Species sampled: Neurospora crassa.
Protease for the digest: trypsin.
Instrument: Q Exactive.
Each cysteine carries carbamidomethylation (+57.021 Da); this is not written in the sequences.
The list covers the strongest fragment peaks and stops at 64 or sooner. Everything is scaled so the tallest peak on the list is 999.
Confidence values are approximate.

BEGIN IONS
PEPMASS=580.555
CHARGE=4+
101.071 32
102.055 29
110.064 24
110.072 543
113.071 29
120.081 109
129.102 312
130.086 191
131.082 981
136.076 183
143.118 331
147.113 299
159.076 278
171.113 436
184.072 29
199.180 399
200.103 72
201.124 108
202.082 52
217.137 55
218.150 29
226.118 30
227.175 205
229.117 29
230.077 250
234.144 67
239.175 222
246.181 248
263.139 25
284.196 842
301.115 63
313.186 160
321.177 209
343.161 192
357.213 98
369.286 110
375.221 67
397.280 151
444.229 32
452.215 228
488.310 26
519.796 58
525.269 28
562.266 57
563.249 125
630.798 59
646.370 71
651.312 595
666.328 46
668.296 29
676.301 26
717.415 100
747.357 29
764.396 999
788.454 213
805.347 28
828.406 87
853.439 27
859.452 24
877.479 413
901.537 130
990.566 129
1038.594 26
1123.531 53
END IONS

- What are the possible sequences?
  SANDLLNKDFYHLAAGTIEVK
ID confidence: firm, 99%

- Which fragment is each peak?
  immonium E = 102.055; immonium H = 110.072; immonium F = 120.081; y(1)-H2O = 129.102; y(1)-NH3 = 130.086; a(2) = 131.082; immonium Y = 136.076; y(1) = 147.113; b(2) = 159.076; int AAG = 200.103; y(2) = 246.181; int AND = 301.115; int LAAG = 313.186; int NDL = 343.161; y(3)-H2O = 357.213; y(3) = 375.221; y(4) = 488.310; y(10)^2 = 519.796; y(6) = 646.370; y(7) = 717.415; y(8) = 788.454; b(15)-H2O^2 = 828.406; y(15)^2 = 853.439; y(9) = 901.537; y(10) = 1038.594

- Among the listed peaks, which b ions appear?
  b2.

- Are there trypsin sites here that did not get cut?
  Cleavage did not occur after K8; the total is 1.

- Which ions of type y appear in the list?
  y1, y2, y3, y4, y6, y7, y8, y9, y10 and y15.

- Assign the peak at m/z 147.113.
  m/z 147.113 is due to y(1), that is, the last residue (K), charge 1+.